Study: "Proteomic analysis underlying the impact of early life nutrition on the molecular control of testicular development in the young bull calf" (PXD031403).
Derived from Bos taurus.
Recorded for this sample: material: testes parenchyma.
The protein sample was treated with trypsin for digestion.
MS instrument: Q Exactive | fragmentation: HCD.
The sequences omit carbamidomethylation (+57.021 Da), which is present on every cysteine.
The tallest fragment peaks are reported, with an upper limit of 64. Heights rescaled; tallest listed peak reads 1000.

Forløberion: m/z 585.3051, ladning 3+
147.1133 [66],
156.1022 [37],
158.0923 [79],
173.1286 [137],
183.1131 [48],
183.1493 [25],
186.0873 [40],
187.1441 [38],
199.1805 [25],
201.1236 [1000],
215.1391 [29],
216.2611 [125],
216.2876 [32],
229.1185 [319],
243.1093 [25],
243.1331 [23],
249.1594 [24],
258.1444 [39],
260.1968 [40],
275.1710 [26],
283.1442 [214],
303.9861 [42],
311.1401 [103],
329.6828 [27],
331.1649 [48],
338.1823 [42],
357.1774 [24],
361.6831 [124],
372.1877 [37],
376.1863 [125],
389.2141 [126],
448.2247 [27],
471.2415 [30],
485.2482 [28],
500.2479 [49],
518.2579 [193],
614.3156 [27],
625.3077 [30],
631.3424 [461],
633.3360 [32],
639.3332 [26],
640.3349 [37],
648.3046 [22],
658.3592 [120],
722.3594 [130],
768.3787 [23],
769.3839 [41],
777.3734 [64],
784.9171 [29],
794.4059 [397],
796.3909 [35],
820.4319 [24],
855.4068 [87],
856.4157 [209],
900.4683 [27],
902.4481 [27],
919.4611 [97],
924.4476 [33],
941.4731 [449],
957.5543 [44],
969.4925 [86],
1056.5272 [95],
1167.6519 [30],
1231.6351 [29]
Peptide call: NATVHPGLELPLM(ox)M(ox)AK
Probability correct: 0.90
Modified residues: oxidation on M13 and oxidation on M14
Molecular formula: C76H128N20O23S2
Mass error: +1.8 ppm
Explained intensity: 31%
Cleavages seen: 7 of 15
Precursor neutral mass: 1752.893 Da
Stretches of unproven order: T3-H5, P6-E9, L12-A15
Fragment assignments:
147.1133: y1
158.0923: a2
186.0873: b2
201.1236: y2-17
329.6828: y6-64(2+)
338.1823: internal-TVH
361.6831: y6(2+)
448.2247: y4-64
625.3077: y5
658.3592: y6-64
722.3594: y6
784.9171: y14(2+)
820.4319: y15(2+)
902.4481: b9-17
919.4611: b9
1167.6519: y11-64
1231.6351: y11
Probably co-isolated: DIFYLENQK (2+, m/z 585.29): b2 229.1185, y2 275.1710, b3 376.1863, y3 389.2141, y4 518.2579, y5 631.3424, y6 794.4059, y7 941.4731